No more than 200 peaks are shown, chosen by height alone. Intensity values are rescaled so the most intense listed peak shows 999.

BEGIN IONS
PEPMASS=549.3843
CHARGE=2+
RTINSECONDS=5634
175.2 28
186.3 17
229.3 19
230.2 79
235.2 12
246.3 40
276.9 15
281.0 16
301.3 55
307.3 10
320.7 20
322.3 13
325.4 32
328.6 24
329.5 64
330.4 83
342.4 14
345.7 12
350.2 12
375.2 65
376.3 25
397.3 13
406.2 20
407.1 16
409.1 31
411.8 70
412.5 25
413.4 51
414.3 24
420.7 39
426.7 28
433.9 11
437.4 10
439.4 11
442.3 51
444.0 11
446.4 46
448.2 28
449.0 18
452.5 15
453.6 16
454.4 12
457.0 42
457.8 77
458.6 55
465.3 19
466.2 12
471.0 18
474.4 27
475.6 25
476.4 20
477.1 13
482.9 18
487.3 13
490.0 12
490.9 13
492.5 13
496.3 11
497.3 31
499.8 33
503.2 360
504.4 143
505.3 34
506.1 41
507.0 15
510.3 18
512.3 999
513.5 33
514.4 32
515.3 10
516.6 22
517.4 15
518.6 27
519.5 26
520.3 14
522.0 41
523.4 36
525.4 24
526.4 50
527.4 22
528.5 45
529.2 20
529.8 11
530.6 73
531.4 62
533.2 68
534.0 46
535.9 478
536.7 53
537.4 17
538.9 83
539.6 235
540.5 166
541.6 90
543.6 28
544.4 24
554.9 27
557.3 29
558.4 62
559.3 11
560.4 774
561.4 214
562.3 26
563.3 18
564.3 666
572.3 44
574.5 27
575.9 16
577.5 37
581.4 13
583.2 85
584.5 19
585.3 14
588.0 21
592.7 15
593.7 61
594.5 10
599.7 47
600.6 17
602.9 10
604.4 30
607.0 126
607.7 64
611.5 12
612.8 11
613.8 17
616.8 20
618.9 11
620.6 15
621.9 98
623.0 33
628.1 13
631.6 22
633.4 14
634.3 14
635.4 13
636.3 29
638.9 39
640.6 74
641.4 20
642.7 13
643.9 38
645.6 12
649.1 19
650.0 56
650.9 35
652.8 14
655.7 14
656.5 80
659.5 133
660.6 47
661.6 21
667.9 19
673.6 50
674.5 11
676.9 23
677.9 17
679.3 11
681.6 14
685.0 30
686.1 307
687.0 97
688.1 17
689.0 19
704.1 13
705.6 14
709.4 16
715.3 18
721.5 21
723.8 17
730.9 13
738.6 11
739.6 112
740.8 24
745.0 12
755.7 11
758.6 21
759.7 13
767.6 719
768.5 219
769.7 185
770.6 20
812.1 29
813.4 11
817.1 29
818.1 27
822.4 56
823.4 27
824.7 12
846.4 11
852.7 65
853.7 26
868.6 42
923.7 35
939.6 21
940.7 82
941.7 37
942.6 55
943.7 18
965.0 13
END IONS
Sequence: [TMT6plex]-VLVVVLAR (confidence 55%); else [TMT6plex]-VLIALLAR (confidence 20%)
The fragments do not clearly separate these candidates.
Observed mass: 1096.754 Da
Fragment annotation for the leading candidate: {"739.6": "b5", "656.5": "y6", "640.6": "b4", "852.7": "b6", "301.3": "a1", "442.3": "b2", "246.3": "y2", "923.7": "b7", "175.2": "y1", "853.7": "b6+i", "740.8": "b5+i"}

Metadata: Species of origin: Mus musculus. Conditions of this sample: strain: CL4 TCR transgenic BALB/c; material: CD8+ cytotoxic T cells; medium: IL-2 medium; extract: streptavidin pull-down of APEX2 biotinylated proteins. Peptides were produced with trypsin as the protease. Mass spectrometer: Orbitrap Fusion. Fragmentation method: CID. Fragment tolerance: 0.5 m/z.